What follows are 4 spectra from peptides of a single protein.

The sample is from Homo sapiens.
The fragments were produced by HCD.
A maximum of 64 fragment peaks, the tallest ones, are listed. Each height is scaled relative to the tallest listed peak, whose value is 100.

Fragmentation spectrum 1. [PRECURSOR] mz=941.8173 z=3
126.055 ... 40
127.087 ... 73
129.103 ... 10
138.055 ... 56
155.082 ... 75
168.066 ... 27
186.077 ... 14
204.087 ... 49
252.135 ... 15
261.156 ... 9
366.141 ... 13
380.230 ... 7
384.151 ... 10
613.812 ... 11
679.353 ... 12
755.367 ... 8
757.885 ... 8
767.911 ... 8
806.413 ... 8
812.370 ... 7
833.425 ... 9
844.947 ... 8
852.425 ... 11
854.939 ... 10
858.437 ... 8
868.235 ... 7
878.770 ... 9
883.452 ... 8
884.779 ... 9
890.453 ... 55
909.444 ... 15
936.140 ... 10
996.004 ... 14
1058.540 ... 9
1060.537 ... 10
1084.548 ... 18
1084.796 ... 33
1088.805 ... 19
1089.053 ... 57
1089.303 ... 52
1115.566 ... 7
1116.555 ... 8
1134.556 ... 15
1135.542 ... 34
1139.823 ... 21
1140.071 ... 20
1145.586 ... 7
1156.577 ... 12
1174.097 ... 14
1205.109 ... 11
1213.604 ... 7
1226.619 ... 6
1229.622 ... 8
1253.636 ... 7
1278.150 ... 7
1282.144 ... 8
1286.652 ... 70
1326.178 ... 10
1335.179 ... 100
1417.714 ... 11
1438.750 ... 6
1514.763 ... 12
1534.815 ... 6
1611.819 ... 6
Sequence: GPPPQGGNKPQGPPPPGKPQ(deam)GPPPQGDNK
Reliability: 99%
Competing matches: n/a
Fragment matches: y2 at 261.156; y7 at 755.367; y8 at 852.425; y9 at 909.444; y11 at 1135.542; y14 at 1417.714; y15 at 1514.763; y15²⁺ at 757.885; y16 at 1611.819; y16²⁺ at 806.413; y17²⁺ at 854.939; y18²⁺ at 883.452; y20²⁺ at 996.004; y23²⁺ at 1145.586; y24²⁺ at 1174.097; y26²⁺ at 1286.652; y27²⁺ at 1335.179; y27³⁺ at 890.453; b2 at 155.082; b3 at 252.135; b9 at 833.425; b11 at 1058.540; b12 at 1115.566; b18²⁺ at 844.947; b27²⁺ at 1282.144; y1-H2O at 129.103; y25-NH3²⁺ at 1229.622; y26-NH3²⁺ at 1278.150; y27-H2O²⁺ at 1326.178; a2 at 127.087; precursor-NH3³⁺ at 936.140; int. PPGK at 380.230

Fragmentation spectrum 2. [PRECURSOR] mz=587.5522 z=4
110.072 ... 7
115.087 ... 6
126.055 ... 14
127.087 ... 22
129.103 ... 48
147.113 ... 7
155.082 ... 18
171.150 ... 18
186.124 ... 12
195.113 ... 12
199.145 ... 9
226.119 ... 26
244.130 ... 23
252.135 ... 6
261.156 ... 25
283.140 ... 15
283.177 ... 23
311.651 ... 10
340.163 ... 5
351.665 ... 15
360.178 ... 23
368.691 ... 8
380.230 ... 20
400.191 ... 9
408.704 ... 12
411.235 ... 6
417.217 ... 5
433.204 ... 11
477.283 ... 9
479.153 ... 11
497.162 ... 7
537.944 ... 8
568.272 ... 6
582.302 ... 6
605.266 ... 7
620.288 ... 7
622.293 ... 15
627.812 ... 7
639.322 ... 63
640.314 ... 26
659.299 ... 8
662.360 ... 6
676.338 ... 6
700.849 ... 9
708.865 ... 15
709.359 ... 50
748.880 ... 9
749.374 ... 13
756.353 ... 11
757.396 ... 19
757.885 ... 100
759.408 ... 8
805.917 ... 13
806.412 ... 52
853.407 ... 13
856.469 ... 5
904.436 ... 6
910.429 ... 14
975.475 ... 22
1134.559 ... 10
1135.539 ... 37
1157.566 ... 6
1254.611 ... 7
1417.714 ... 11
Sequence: GGNKPQGPPPPGKPQGPPPQ(deam)GDNK
Reliability: 99%
Competing matches: n/a
Fragment matches: y1 at 147.113; y2 at 261.156; y4 at 433.204; y6 at 659.299; y7 at 756.353; y8 at 853.407; y9 at 910.429; y11 at 1135.539; y11²⁺ at 568.272; y14 at 1417.714; y14²⁺ at 709.359; y15²⁺ at 757.885; y16²⁺ at 806.412; y16³⁺ at 537.944; b6 at 582.302; b7 at 639.322; b8²⁺ at 368.691; b9²⁺ at 417.217; y1-H2O at 129.103; y2-NH3 at 244.130; y14-NH3²⁺ at 700.849; y15-H2O²⁺ at 748.880; y15-NH3²⁺ at 749.374; b4-NH3 at 340.163; b6-NH3²⁺ at 283.140; b7-NH3 at 622.293; b7-NH3²⁺ at 311.651; b8-NH3²⁺ at 360.178; b9-NH3²⁺ at 408.704; int. GP-CO at 127.087; int. GP at 155.082; int. GK at 186.124; int. PP at 195.113; int. PQ at 226.119; int. GPP at 252.135; int. PGK at 283.177; int. PPGK at 380.230; int. KPQG at 411.235; int. PPPGK at 477.283

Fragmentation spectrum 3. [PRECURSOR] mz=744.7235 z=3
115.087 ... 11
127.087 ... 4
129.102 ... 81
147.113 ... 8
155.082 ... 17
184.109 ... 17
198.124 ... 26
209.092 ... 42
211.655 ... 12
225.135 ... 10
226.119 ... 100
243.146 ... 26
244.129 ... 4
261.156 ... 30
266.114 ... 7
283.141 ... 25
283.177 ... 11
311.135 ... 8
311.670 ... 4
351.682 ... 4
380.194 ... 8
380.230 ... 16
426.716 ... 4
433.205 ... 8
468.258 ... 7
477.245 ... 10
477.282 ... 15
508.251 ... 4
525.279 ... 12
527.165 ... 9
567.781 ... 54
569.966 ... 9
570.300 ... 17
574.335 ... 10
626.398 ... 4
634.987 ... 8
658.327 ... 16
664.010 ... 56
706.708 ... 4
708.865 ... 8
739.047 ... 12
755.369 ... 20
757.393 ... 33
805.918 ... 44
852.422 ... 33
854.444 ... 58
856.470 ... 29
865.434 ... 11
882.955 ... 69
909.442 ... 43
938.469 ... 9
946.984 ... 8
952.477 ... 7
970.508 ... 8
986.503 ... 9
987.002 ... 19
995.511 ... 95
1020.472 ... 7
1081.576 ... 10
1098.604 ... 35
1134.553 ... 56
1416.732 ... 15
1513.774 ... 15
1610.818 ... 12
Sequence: NKPQGPPPPGKPQGPPPQGDNK
Reliability: 99%
Competing matches: n/a
Fragment matches: y1 at 147.113; y2 at 261.156; y4 at 433.205; y7 at 755.369; y8 at 852.422; y8²⁺ at 426.716; y9 at 909.442; y11 at 1134.553; y11²⁺ at 567.781; y14 at 1416.732; y14²⁺ at 708.865; y15 at 1513.774; y15²⁺ at 757.393; y16 at 1610.818; y16²⁺ at 805.918; y17²⁺ at 854.444; y18²⁺ at 882.955; y19²⁺ at 946.984; y20²⁺ at 995.511; y20³⁺ at 664.010; y21³⁺ at 706.708; b2 at 243.146; b4 at 468.258; b5 at 525.279; b6²⁺ at 311.670; b10 at 970.508; b11 at 1098.604; b20²⁺ at 986.503; y1-H2O at 129.102; y2-NH3 at 244.129; y10-NH3 at 1020.472; y19-NH3²⁺ at 938.469; y20-NH3²⁺ at 987.002; b2-H2O at 225.135; b2-NH3 at 226.119; b5-NH3 at 508.251; b7-NH3²⁺ at 351.682; b10-NH3²⁺ at 477.245; b11-NH3 at 1081.576; precursor-NH3³⁺ at 739.047; int. GP-CO at 127.087; int. GP at 155.082; int. PQG at 283.141; int. PGK at 283.177; int. PQGP at 380.194; int. PPGK at 380.230; int. PPPGK at 477.282; int. PPPPGK at 574.335

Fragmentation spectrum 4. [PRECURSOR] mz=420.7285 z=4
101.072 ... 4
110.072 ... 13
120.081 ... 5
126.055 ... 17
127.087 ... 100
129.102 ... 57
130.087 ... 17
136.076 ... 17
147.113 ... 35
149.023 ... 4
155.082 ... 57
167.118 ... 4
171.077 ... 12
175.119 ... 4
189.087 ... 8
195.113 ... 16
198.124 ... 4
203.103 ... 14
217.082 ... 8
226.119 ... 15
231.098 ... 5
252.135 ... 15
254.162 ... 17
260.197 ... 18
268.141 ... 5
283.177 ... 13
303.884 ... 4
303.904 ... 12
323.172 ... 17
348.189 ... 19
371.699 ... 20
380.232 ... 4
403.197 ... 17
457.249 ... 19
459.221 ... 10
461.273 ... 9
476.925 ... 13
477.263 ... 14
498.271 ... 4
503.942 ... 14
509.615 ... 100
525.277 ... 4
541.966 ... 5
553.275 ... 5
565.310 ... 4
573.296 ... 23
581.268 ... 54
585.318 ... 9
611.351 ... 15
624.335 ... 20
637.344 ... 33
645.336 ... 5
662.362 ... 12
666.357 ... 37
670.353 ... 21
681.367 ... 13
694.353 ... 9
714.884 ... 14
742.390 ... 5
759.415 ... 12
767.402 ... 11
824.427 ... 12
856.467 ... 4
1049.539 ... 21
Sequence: GPPPPGKPQGPPPQGGSK
Reliability: 99%
Competing matches: n/a
Fragment matches: y1 at 147.113; y4 at 348.189; y6 at 573.296; y7 at 670.353; y8 at 767.402; y9 at 824.427; y11 at 1049.539; y11²⁺ at 525.277; y14²⁺ at 666.357; y15²⁺ at 714.884; y15³⁺ at 476.925; b2 at 155.082; b3 at 252.135; b9 at 856.467; b10²⁺ at 457.249; y1-H2O at 129.102; y1-NH3 at 130.087; y5-NH3 at 459.221; a2 at 127.087; int. PGK at 283.177; int. PPQ at 323.172; int. PPGK at 380.232; int. PGKPQG at 565.310; imm(Q) at 101.072; y15³⁺ isotope at 477.263

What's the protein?
Basic salivary proline-rich protein 2 (PRB2, P02812).

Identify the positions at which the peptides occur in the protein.
GPPPQGGNKPQGPPPPGKPQGPPPQGDNK (141-169), GGNKPQGPPPPGKPQGPPPQGDNK (146-169), NKPQGPPPPGKPQGPPPQGDNK (148-169), GPPPPGKPQGPPPQGGSK (276-293).

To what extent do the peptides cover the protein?
47 of 416 amino acid residues (11%).